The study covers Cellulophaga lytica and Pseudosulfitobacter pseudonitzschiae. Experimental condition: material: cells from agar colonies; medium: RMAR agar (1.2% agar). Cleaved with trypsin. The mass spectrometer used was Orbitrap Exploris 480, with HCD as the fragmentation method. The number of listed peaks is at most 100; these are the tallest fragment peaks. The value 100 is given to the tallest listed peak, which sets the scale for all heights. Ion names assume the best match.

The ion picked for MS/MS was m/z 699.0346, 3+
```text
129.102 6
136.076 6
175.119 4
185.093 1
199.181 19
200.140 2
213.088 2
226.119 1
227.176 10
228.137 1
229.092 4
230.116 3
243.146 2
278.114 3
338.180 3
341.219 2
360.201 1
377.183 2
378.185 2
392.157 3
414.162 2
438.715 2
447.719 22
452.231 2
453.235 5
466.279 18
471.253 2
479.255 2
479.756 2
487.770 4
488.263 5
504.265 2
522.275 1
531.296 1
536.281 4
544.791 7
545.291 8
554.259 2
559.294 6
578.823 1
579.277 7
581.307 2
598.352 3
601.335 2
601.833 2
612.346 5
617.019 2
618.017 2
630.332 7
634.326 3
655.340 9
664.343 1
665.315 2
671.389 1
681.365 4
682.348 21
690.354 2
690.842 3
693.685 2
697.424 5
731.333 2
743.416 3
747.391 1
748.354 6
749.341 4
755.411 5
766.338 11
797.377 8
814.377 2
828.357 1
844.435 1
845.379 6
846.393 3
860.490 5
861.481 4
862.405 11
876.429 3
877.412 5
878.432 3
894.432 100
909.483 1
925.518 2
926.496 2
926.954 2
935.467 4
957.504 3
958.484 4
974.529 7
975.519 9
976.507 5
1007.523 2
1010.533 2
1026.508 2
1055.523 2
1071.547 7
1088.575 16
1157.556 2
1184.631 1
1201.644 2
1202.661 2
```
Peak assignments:
466.279  y3
581.307  y4
682.348  y5
797.377  y6
894.432  y7
447.719  y7^2
1007.523  y8
504.265  y8^2
227.176  b2
341.219  b3
598.352  b5
697.424  b6
860.490  b7
974.529  b8
487.770  b8^2
1088.575  b9
544.791  b9^2
1201.644  b10
601.335  b10^2
129.102  y1-H2O
664.343  y5-H2O
665.315  y5-NH3
876.429  y7-H2O
877.412  y7-NH3
438.715  y7-H2O^2
690.842  y11-H2O^2
957.504  b8-NH3
479.255  b8-NH3^2
1071.547  b9-NH3
536.281  b9-NH3^2
1184.631  b10-NH3
199.181  a2
185.093  PD-CO internal
200.140  IN-CO internal
213.088  PD internal
228.137  IN internal
229.092  NN internal
243.146  NK internal
278.114  YN internal
377.183  VYN internal
392.157  YNN internal
471.253  NKEV internal
136.076  imm. Y
545.291  b9^2 iso1
601.833  b10^2 iso1
Leading candidate: IINKEVYNNIPDTDYRK
ID confidence: 99%
Elemental formula: C93H147N25O30
Monoisotopic mass: 2094.0746 Da
Mass error: +3.5 ppm
Explained intensity: 64%
Protein: Putative outer membrane protein probably involved in nutrient binding protein (Celly_0670, F0RBA2)
Taxon: Cellulophaga lytica
Precursor neutral mass: 2094.082 Da